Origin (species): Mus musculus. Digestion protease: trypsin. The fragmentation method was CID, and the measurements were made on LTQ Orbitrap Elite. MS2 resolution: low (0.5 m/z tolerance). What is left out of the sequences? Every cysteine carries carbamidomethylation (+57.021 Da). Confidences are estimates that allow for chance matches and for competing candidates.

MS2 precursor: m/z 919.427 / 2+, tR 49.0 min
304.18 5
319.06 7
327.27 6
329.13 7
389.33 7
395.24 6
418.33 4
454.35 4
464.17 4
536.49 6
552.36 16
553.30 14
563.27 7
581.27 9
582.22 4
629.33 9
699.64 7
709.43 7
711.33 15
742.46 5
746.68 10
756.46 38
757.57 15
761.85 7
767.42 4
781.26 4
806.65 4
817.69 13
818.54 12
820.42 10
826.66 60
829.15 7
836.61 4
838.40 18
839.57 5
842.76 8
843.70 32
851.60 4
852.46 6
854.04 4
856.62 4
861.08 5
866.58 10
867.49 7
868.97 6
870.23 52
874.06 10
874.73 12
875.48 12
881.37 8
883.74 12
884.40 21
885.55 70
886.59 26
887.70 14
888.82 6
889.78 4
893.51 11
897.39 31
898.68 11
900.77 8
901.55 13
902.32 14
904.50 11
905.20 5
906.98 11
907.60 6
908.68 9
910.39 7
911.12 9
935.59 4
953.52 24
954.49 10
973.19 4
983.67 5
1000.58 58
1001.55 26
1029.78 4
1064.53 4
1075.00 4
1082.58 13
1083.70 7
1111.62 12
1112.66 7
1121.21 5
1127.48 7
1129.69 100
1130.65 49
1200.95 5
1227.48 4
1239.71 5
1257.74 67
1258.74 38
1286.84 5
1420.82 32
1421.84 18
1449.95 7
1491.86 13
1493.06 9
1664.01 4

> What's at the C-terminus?
That is arginine (R).

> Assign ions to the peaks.
389.33 is y3, 552.36 is y4, 756.46 is y6, 885.55 is y7, 1000.58 is y8, 1129.69 is y9, 1257.74 is y10, 629.33 is y10²⁺, 1420.82 is y11, 1491.86 is y12, 746.68 is y12²⁺, 826.66 is y13²⁺, 870.23 is y14²⁺, 418.33 is b4, 581.27 is b5, 709.43 is b6, 838.40 is b7, 953.52 is b8, 1082.58 is b9, 1239.71 is y10-H2O, 817.69 is y13-H2O²⁺, 563.27 is b5-H2O, 820.42 is b7-H2O, 935.59 is b8-H2O, 1064.53 is b9-H2O, 1111.62 is y9-H2O or a10, 582.22 is b5 isotope, 757.57 is y6 isotope, 839.57 is b7 isotope, 886.59 is y7 isotope, 954.49 is b8 isotope, 1001.55 is y8 isotope, 1083.70 is b9 isotope, 1130.65 is y9 isotope, 1258.74 is y10 isotope, 1421.84 is y11 isotope, 1493.06 is y12 isotope

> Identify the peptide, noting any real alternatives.
1. VSCAYKEDEGFYTIR (confidence 99%)

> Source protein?
Myomesin-3 (Myom3, A2ABU4), residues 333 to 347.

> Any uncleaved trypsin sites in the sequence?
1 left uncut: after K6.

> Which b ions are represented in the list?
b4, b5, b6, b7, b8 and b9.